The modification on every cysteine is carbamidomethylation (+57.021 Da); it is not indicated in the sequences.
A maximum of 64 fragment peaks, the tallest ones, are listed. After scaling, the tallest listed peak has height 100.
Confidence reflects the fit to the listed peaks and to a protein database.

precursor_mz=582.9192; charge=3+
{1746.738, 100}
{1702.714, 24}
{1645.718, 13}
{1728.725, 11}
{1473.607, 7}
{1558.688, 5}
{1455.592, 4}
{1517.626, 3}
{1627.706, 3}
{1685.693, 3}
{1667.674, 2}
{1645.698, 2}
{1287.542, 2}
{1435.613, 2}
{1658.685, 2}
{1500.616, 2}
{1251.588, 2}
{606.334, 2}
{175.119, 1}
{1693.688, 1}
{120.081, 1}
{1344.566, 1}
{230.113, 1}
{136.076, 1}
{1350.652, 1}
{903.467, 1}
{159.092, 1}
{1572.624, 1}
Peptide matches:
1. TQETPSAQMEGFLNR, carrying a calcium ion in place of two protons (+37.947 Da) at an undetermined site (about even)
Neutral mass: 1745.736 Da
Assignments:
{1746.738, 100} precursor
{1702.714, 24} none
{1645.718, 13} none
{1728.725, 11} none
{1473.607, 7} none
{1558.688, 5} none
{1455.592, 4} none
{1517.626, 3} y13
{1627.706, 3} none
{1685.693, 3} none
{1667.674, 2} none
{1645.698, 2} y14
{1287.542, 2} none
{1435.613, 2} none
{1658.685, 2} none
{1500.616, 2} y13-NH3
{1251.588, 2} none
{606.334, 2} y5
{175.119, 1} y1
{1693.688, 1} none
{120.081, 1} immonium F
{1344.566, 1} none
{230.113, 1} b2
{136.076, 1} none
{1350.652, 1} y12
{903.467, 1} none
{159.092, 1} none
{1572.624, 1} b14

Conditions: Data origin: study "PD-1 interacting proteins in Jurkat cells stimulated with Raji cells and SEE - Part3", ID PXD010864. This sample is of Homo sapiens origin. Sample details: strain: Jurkat T cells with Raji B cells; material: cell lysate; extract: Strep-Tactin affinity purification of PD-1 complexes. The proteins were cleaved with trypsin. Instrument of acquisition: Orbitrap Fusion Lumos. The peak lists were processed by MaxQuant, which moves fragments of known charge to their 1+ m/z.